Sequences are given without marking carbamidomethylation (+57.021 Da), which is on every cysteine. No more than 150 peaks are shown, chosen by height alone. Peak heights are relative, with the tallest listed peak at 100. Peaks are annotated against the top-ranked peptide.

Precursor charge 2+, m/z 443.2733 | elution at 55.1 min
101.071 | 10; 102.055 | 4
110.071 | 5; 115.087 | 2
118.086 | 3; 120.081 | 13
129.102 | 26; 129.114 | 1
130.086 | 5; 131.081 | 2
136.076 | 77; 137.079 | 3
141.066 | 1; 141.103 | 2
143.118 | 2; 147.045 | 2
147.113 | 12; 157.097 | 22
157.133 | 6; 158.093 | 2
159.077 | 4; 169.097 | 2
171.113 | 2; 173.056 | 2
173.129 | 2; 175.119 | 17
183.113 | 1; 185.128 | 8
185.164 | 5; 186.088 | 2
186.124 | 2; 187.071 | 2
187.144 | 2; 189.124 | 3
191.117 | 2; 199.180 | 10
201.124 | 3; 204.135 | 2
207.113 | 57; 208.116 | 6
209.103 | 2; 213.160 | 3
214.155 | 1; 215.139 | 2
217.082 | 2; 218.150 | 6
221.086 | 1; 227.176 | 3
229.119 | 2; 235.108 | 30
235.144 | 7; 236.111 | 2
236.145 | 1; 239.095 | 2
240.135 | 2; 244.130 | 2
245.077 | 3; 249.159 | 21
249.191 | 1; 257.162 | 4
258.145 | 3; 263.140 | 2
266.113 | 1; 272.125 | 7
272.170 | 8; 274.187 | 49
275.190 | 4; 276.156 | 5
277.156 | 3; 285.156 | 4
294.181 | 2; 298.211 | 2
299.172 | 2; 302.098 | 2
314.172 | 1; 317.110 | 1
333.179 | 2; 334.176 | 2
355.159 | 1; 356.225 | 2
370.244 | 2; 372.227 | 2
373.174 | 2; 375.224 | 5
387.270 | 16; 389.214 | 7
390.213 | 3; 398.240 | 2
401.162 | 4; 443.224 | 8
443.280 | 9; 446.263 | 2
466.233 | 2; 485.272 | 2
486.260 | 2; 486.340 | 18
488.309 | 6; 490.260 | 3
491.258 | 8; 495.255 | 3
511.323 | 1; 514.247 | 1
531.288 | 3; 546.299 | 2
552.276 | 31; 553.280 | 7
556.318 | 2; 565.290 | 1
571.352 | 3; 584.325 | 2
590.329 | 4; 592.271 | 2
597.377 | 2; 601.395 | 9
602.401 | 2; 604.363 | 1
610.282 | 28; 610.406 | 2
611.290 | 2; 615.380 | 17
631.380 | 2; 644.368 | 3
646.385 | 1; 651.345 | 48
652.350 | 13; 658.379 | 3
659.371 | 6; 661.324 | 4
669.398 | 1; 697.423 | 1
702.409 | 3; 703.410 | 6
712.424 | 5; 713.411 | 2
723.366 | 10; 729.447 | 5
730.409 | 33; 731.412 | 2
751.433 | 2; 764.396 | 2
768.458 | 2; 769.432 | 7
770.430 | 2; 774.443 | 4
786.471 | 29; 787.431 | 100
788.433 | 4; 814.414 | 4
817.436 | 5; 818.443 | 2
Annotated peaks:
101.071,immonium Q
102.055,immonium E
129.102,a2
130.086,y1-NH3
147.113,y1
157.097,b2
257.162,a3
258.145,y2-H2O
276.156,y2
285.156,b3
356.225,y6-H2O 2+
370.244,a4
375.224,y3
398.240,b4
488.309,y4
511.323,b5
601.395,y5
602.401,y5 M+1
712.424,y6-NH3
729.447,y6
768.458,y7-H2O
786.471,y7
Proposed peptides:
* VGQLLVEK	99%
Formula: C40H72N10O12; Share of listed intensity explained: 15%; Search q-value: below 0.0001; Stretches of unproven order: none
Apparently also in the isolation window: AYVYDVR [z=2] - y1 175.119, b2 235.108, y2 274.187, b3 334.176, y3 389.214, y4 552.276, y5 651.345, y6 814.414

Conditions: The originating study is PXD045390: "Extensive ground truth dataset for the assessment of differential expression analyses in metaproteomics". The digest was prepared with trypsin. Measured on Orbitrap Exploris 480 (HCD).